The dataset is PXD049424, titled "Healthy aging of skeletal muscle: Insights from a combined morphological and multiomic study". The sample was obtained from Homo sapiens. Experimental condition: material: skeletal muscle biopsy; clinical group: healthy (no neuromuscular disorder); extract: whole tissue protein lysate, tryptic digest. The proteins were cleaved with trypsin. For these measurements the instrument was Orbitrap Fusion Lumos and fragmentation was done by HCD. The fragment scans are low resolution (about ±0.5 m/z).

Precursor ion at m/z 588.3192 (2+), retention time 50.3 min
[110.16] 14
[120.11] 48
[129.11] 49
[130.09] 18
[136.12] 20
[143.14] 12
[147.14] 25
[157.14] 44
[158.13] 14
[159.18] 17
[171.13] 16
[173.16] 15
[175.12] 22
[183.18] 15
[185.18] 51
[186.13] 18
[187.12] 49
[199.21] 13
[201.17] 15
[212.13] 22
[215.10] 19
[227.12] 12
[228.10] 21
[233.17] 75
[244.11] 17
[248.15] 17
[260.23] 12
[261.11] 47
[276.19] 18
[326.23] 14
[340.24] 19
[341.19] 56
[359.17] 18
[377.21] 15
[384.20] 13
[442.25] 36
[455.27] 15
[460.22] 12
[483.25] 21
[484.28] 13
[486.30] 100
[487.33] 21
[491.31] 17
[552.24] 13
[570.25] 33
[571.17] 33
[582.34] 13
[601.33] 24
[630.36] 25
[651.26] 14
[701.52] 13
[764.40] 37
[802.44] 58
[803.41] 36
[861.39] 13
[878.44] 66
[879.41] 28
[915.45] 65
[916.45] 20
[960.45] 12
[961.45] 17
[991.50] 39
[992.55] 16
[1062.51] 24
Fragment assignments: {"147.14": "y1", "260.23": "y2", "486.30": "y4", "630.36": "y6", "802.44": "y8", "915.45": "y9", "261.11": "b2", "129.11": "y1-H2O", "233.17": "a2", "487.33": "y4 iso1", "803.41": "y8 iso1"}
Sequence: FLLGDGSPEIK (95%)
Mods: none; Formula: C54H86N12O17; Intensity explained: 30%; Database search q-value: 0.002; Protein: Isoform 5 of Immunoglobulin-like and fibronectin type III domain-containing protein 1 (IGFN1, Q86VF2-5); Location: 738-748; Taxon: Homo sapiens; Order not fixed by the main ion series: F1-L2, G4-D5, G6-S7, P8-E9